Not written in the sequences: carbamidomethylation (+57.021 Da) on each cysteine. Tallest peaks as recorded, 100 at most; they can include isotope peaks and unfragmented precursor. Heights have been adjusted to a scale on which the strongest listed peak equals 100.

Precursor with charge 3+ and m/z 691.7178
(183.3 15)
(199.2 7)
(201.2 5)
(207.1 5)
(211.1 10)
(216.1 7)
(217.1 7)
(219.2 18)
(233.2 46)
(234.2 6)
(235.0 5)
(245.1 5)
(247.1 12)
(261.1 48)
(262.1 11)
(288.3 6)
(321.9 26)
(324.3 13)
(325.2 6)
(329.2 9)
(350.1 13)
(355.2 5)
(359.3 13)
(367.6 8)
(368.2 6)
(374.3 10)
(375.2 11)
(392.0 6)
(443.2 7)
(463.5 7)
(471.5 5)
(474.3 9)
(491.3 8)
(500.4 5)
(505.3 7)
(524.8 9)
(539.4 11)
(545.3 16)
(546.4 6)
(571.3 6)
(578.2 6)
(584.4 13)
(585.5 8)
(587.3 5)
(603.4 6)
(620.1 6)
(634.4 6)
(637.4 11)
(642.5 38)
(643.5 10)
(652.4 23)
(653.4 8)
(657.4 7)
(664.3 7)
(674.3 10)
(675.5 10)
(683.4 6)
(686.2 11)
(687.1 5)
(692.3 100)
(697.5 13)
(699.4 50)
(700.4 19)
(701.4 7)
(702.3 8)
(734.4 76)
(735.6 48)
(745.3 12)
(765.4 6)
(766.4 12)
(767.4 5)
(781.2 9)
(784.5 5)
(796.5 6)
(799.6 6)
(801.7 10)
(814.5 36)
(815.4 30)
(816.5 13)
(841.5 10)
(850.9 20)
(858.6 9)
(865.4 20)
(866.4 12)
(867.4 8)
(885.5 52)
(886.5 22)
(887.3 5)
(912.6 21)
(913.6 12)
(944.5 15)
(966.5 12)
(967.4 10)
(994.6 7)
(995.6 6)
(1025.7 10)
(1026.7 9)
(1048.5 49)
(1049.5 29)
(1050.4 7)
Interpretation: FLLPILSQIYADGPGEALR (almost certain, 99%)
Modified residues: none | Theoretical neutral mass: 2072.1306 Da | Mass error: +0.5 ppm | Intensity explained: 40% | Bonds covered: 14 of 18 | Protein: ATP-dependent RNA helicase DDX3X (Ddx3x, Q62167) | Location: 234-252 | Species: Mus musculus | Measured neutral mass: 2072.132 Da | Specificity: one end was not made by the enzyme
Peak assignments: 288.3 -> y2+ +LR, 359.3 -> y3+ +A, 545.3 -> y5+ +GE, 642.5 -> y6+ +P, 321.9 -> y6++, 699.4 -> y7+ +G, 814.5 -> y8+ +D, 885.5 -> y9+ +A, 443.2 -> y9++, 1048.5 -> y10+ +Y, 524.8 -> y10++, 745.3 -> y14++, 261.1 -> b2+ +FL, 374.3 -> b3+ +L, 584.4 -> b5+ +PI, 697.5 -> b6+ +L, 784.5 -> b7+ +S, 912.6 -> b8+ +Q, 1025.7 -> b9+ +I, 796.5 -> y8-H2O+, 233.2 -> a2+, 546.4 -> y5+ 13C, 643.5 -> y6+ 13C, 700.4 -> y7+ 13C, 886.5 -> y9+ 13C, 913.6 -> b8+ 13C, 1049.5 -> y10+ 13C

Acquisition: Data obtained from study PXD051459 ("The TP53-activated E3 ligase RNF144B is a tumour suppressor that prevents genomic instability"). Organism of origin: Mus musculus. The sample: material: oncogene-expressing (E1A, HRas G12V) mouse embryonic fibroblasts; genotype: control shRNA (Renilla); medium: DMEM with 10% FBS. Protease: trypsin. The instrument in this experiment was Orbitrap Eclipse; ions were fragmented by HCD. Fragment masses are of low resolution, good to about 0.5 m/z.